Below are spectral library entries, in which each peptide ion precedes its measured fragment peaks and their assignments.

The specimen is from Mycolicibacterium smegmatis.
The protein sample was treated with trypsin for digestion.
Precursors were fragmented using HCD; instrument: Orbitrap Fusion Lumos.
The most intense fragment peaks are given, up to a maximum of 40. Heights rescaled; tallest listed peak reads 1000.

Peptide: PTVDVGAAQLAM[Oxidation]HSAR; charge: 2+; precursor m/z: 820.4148
413.201 | 1000 [b4]; 1128.552 | 856 [y11]; 1064.553 | 728 [y11-CH4SO]; 788.413 | 653 [parent-CH4SO++];
721.360 | 329 [y14++]; 811.408 | 322 [parent-H2O++]; 512.269 | 311 [b5]; 199.106 | 268 [b2];
484.276 | 247 [a5]; 181.097 | 244 [b2-H2O]; 1000.499 | 242 [y9]; 688.315 | 232 [y6];
929.461 | 214 [y8]; 1227.609 | 209 [y12]; 395.191 | 207 [b4-H2O]; 936.489 | 206;
801.398 | 197 [y7]; 839.425 | 190 [b9]; 1071.527 | 171 [y10]; 1342.652 | 169 [y13];
494.259 | 167 [b5-H2O]; 617.283 | 162 [y5]; 1350.916 | 159; 564.782 | 158 [y11++];
737.403 | 152 [y7-CH4SO]; 865.461 | 152 [y8-CH4SO]; 614.315 | 151 [y12++]; 333.187 | 142 [y3];
286.061 | 135; 597.488 | 132; 252.339 | 126; 285.539 | 125;
179.278 | 124; 322.705 | 123; 243.011 | 107; 185.856 | 107;
211.724 | 105; 158.248 | 105
Probability: 90%
Alternatives: PTVDVGAAQLAMH[Oxidation]SAR 10%